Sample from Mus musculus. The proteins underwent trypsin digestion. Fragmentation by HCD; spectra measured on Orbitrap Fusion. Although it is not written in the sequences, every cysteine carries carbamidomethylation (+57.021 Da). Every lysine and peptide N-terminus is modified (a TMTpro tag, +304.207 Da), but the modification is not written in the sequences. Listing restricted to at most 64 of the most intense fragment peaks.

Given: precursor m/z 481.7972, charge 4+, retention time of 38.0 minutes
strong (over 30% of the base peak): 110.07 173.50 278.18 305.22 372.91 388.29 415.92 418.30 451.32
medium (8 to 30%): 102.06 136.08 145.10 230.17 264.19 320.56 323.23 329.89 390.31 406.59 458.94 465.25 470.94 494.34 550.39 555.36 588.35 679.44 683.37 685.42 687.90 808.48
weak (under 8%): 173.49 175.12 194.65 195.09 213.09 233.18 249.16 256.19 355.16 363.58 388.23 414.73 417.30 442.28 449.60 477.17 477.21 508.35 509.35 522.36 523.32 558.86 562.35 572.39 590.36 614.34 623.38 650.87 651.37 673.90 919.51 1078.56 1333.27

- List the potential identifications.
  LHKEEEVK
Assignment confidence: 0.99
Not ruled out: nothing close

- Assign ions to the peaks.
  451.32 → y1
550.39 → y2
679.44 → y3
808.48 → y4
685.42 → y6^2+
418.30 → b1
555.36 → b2
278.18 → b2^2+
494.34 → b3^2+
329.89 → b3^3+
558.86 → b4^2+
372.91 → b4^3+
623.38 → b5^2+
415.92 → b5^3+
687.90 → b6^2+
458.94 → b6^3+
919.51 → y5-H2O
390.31 → a1
562.35 → internal KE
102.06 → imm E
110.07 → imm H
305.22 → cleaved tag

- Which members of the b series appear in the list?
  b1, b2, b3, b4, b5 and b6.

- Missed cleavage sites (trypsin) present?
  Count: 1. Location: after K3.

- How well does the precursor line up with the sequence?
  m/z calculated: 481.7976. Resulting error: -0.7 ppm.